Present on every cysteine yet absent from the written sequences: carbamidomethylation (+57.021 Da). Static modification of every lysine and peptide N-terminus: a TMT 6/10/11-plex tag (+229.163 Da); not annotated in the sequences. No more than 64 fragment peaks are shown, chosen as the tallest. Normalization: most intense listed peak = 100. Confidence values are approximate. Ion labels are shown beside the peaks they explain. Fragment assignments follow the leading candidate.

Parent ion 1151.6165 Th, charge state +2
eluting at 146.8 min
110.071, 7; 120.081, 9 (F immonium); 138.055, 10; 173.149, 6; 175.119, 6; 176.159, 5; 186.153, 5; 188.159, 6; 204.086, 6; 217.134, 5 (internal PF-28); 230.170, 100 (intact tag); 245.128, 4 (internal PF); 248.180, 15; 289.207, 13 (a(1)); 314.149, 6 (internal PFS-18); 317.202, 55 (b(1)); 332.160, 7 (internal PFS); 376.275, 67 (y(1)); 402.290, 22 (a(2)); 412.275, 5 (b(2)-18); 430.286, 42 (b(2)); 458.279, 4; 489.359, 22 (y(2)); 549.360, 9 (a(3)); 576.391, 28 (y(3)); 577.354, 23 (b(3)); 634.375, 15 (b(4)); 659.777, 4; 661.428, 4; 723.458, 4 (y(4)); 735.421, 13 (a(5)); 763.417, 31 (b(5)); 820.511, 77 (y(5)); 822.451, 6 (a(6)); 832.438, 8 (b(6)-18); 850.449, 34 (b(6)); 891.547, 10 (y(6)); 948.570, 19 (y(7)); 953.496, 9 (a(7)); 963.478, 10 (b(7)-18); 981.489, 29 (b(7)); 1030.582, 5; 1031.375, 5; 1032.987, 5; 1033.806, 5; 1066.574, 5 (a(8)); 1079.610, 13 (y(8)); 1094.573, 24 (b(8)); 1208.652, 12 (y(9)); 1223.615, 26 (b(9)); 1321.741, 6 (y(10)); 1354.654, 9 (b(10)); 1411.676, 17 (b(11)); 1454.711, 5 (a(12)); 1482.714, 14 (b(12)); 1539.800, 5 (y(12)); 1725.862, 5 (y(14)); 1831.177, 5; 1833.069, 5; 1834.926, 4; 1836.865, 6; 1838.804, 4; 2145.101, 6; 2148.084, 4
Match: SIFGESMIEMGAPFSLK
Confidence: almost certain
Elemental formula: C99[13C]8H170N20[15N]2O29S2 | Calculated mass: 2301.2155 Da | Matched intensity: 86% | Residues whose order the peaks leave open: none

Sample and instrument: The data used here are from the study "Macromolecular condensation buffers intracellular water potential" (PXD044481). Sample origin: Mus musculus. Primary mouse lung fibroblasts were adapted for two weeks to different temperatures and medium osmolarities to study proteome and phosphoproteome adaptation to changes in water potential. Ten samples (five conditions in duplicate) were TMT-labelled, pooled and fractionated. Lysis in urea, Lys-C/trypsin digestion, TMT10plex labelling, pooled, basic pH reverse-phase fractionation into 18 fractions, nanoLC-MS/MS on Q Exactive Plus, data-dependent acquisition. Proteolytic enzyme: trypsin. These are HCD spectra.